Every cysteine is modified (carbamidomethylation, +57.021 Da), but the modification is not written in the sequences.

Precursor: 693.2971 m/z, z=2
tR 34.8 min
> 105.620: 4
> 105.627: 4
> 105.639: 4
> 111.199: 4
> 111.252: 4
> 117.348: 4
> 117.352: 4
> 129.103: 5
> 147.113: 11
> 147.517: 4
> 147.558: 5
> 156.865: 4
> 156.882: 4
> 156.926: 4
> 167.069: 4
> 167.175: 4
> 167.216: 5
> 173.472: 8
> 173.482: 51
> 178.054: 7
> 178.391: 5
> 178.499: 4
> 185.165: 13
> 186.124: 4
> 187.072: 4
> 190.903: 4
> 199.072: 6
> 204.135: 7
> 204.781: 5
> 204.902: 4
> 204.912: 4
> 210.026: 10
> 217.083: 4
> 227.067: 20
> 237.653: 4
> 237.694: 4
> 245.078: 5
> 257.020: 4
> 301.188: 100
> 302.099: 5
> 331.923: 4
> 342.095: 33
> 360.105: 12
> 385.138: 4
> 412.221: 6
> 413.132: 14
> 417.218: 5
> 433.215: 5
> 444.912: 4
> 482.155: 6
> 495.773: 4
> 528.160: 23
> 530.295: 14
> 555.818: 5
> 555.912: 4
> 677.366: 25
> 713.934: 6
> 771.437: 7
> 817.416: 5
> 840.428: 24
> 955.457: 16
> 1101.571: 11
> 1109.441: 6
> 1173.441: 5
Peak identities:
147.11,y1 +K
204.14,y2 +G
301.19,y3 +P
530.30,y5 +TQ
677.37,y6 +F
840.43,y7 +Y
955.46,y8 +D
245.08,b2 +ED
360.11,b3 +D
129.10,y1-H2O
186.12,y2-H2O
412.22,y4-NH3
227.07,b2-H2O
342.10,b3-H2O
413.13,b4-H2O
528.16,b5-H2O
217.08,a2
187.07,internal-DA
302.10,internal-DDA
Proposed peptide: EDDADYFTQPGK
Conf.: 99%
Modified residues: none
Monoisotopic mass: 1384.5783 Da
Matched intensity: 55%
Bond coverage: 9 of 11
Protein: Catalase (katA, Q72WJ8)
Measured neutral mass: 1384.580 Da

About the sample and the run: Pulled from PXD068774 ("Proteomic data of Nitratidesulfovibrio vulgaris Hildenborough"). The sample was prepared from Nitratidesulfovibrio vulgaris str. Hildenborough. The study examines how the sulfonamide antibiotic sulfamethoxazole (SMX) affects the physiology and proteome of the sulfate-reducing bacterium Nitratidesulfovibrio vulgaris Hildenborough, which transforms SMX anaerobically. Triplicate cultures grown on hydrogen plus acetate with sulfate, with or without 100 µM SMX, and SMX cultures grown with lactate and sulfate were harvested in stationary phase for label-free shotgun proteomics. Cell pellets freeze-thaw lysed, deoxycholate, DTT/IAA, in-solution trypsin digestion, BSA spike, C18 ziptip desalting; nanoLC C18 120-min gradient, Orbitrap Fusion positive mode, CID MS2 in ion trap, label-free. Recorded for this sample: strain: Hildenborough DSM 644; material: whole cell pellet; treatment: no sulfamethoxazole; dose: 0 µM; medium: hydrogen, acetate, sulfate; time: day 31, late stationary phase; extract: tryptic digest of crude extract. Enzymatic digestion was performed using trypsin. The mass spectrometer used was Orbitrap Fusion, with HCD as the fragmentation method.